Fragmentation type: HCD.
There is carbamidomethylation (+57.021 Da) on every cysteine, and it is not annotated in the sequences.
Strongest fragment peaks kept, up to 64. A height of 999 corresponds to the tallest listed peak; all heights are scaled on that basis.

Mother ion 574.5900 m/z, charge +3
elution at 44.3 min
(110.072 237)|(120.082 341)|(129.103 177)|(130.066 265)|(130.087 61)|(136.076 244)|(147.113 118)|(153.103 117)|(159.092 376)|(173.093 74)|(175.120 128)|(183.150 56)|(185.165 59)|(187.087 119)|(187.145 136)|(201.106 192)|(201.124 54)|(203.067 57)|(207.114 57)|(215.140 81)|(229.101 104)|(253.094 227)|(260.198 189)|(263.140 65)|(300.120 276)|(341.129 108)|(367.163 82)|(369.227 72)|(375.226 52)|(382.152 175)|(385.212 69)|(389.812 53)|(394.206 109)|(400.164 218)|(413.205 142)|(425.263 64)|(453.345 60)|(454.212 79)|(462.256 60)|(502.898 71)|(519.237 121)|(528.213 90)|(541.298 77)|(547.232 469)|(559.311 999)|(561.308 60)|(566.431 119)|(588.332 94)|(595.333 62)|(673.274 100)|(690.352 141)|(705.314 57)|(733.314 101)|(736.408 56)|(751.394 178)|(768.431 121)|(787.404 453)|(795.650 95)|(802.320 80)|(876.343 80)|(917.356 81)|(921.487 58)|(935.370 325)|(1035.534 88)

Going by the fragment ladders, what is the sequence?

The precursor m/z of 574.5900 at charge 3+ translates to a neutral mass of 1720.748 Da.

Start at 19.018 (water plus a proton) and follow the y series from the C-terminus:
y1 147.113: +128.095 = K
y2 260.198: +113.085 = L/I
y3 375.226: +115.028 = D
y4 462.256: +87.030 = S
y5 559.311: +97.055 = P
y6 690.352: +131.041 = M
y7 787.404: +97.052 = P
Between the last y ion and the whole peptide (MH+): 934.35 = a stretch that the mass alone does not identify

We read the b series from the N-terminus, starting from a proton (1.007):
b2 253.094: +252.087 = perhaps D + H (order unknown)
b3 400.164: +147.070 = F
b4 547.232: +147.068 = F
b5 733.314: +186.082 = W
b7 935.370: +202.056 = perhaps D + S (order unknown)

What the steps support is {252.087}FFW{202.056}PMPSDLK; they leave the rest open. I and L are not distinguished.

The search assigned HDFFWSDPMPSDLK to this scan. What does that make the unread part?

HD weighs 252.086, for the gap of 252.087.
SD weighs 202.059, for the gap of 202.056.
The peptide's calculated mass is 1720.756 Da.

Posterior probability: 0.90
Fragment assignments:
147.113	y1
260.198	y2
375.226	y3
462.256	y4
559.311	y5
690.352	y6
787.404	y7
394.206	y7(2+)
253.094	b2
400.164	b3
547.232	b4
733.314	b5
367.163	b5(2+)
935.370	b7
129.103	y1-H2O
130.087	y1-NH3
541.298	y5-H2O
382.152	b3-H2O
917.356	b7-H2O
519.237	a4
705.314	a5
201.106	PM-CO internal
203.067	SD internal
229.101	PM internal
300.120	SDP internal
413.205	PSDL internal
528.213	PMPSD internal
110.072	H immonium
120.082	F immonium
159.092	W immonium